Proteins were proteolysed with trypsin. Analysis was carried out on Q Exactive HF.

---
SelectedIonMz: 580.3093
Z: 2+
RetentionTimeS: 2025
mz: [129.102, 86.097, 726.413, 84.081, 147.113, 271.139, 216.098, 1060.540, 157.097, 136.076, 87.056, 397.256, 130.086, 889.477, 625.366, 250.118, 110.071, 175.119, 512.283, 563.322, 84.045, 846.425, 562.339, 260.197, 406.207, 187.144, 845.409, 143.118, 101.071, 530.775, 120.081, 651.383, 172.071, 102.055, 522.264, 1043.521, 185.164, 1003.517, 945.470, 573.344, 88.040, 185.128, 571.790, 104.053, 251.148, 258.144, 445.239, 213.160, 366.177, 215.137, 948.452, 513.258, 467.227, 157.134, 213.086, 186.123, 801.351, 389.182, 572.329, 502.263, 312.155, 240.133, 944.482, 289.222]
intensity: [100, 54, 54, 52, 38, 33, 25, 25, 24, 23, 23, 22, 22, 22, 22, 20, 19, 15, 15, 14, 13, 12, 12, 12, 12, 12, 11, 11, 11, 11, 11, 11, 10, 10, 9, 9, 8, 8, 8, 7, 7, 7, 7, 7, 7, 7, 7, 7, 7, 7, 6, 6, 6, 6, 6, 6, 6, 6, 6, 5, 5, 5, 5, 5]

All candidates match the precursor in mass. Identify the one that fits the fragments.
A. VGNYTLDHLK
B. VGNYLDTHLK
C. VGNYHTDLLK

Answer: A

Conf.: near certain, 99%
Assigned peaks: 147.113 -> y1; 260.197 -> y2; 397.256 -> y3; 512.283 -> y4; 625.366 -> y5; 726.413 -> y6; 889.477 -> y7; 445.239 -> y7²⁺; 1003.517 -> y8; 502.263 -> y8²⁺; 1060.540 -> y9; 530.775 -> y9²⁺; 157.097 -> b2; 271.139 -> b3; 130.086 -> y1-NH3; 1043.521 -> y9-NH3; 522.264 -> y9-NH3²⁺; 129.102 -> a2; 571.790 -> precursor-NH3²⁺; 172.071 -> int GN; 187.144 -> int TL-CO; 215.137 -> int TL; 251.148 -> int HL; 366.177 -> int LDH; 467.227 -> int TLDH; 84.081 -> K-NH3 immonium; 86.097 -> L/I immonium; 87.056 -> N immonium; 88.040 -> D immonium; 110.071 -> H immonium; 136.076 -> Y immonium